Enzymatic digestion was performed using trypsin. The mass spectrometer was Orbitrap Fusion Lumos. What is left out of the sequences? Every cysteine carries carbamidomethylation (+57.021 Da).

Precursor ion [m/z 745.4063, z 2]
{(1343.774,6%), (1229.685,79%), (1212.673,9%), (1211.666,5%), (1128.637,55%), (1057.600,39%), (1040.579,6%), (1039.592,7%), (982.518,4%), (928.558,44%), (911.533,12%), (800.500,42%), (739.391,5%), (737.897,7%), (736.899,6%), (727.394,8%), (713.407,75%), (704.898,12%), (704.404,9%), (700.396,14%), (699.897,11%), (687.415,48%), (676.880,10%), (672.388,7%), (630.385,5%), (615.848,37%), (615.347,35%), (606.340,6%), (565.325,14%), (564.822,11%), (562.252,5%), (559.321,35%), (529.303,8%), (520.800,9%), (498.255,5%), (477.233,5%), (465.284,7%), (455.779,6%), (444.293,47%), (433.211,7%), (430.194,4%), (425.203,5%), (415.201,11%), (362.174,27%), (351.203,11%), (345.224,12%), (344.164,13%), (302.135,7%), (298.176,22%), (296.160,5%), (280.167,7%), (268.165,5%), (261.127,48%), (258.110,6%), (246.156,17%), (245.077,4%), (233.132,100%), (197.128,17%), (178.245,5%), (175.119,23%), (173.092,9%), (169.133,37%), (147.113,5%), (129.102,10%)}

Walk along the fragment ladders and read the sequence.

Taking the precursor at m/z 745.4063 with its charge of 2+, we get a neutral mass of 1488.798 Da.

We read the y series from the C-terminus, starting from water plus a proton (19.018):
y1 175.119: +156.101 = R
y2 246.156: +71.037 = A
y3 345.224: +99.068 = V
y4 444.293: +99.069 = V
y5 559.321: +115.028 = D
y6 687.415: +128.094 = K
y7 800.500: +113.085 = L/I
y8 928.558: +128.058 = Q
y9 1057.600: +129.042 = E
y10 1128.637: +71.037 = A
y11 1229.685: +101.048 = T
End of the y ladder to MH+: 260.12 = a gap (could be L/I + M(+15.99), or P + Y, in either order)

b ladder from the N-terminus, baseline proton = 1.007:
b2 261.127: +260.120 = a gap (could be L/I + M(+15.99), or P + Y, in either order)
b3 362.174: +101.047 = T
b4 433.211: +71.037 = A
b5 562.252: +129.041 = E

So far the sequence reads [260.120 Da]TAEQLKDVVAR, with masses in place of the unread parts. Each L may be isoleucine.

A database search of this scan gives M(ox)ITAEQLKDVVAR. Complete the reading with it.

M(ox)I accounts for the 260.120 gap (calc. 260.119).
Peptide mass: 1488.797 Da (calculated).

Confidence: 99%
Assignments: internal-TA = 173.092; y1 = 175.119; b2-CH4SO = 197.128; a2 = 233.132; y2 = 246.156; internal-EQ = 258.110; b2 = 261.127; b3-CH4SO = 298.176; internal-TAE = 302.135; b3-H2O = 344.164; y3 = 345.224; b3 = 362.174; b4-H2O = 415.201; internal-TAEQ = 430.194; b4 = 433.211; y4 = 444.293; y8-H2O^2 = 455.779; b5-CH4SO = 498.255; y9^2 = 529.303; y5 = 559.321; b5 = 562.252; y10^2 = 564.822; y10^2 isotope = 565.325; y11-H2O^2 = 606.340; y11^2 = 615.347; y11^2 isotope = 615.848; y6 = 687.415; p-CH4SO^2 = 713.407; p-NH3^2 = 736.899; y7 = 800.500; y8-NH3 = 911.533; y8 = 928.558; b9-CH4SO = 982.518; y9-H2O = 1039.592; y9-NH3 = 1040.579; y9 = 1057.600; y10 = 1128.637; y11-H2O = 1211.666; y11 = 1229.685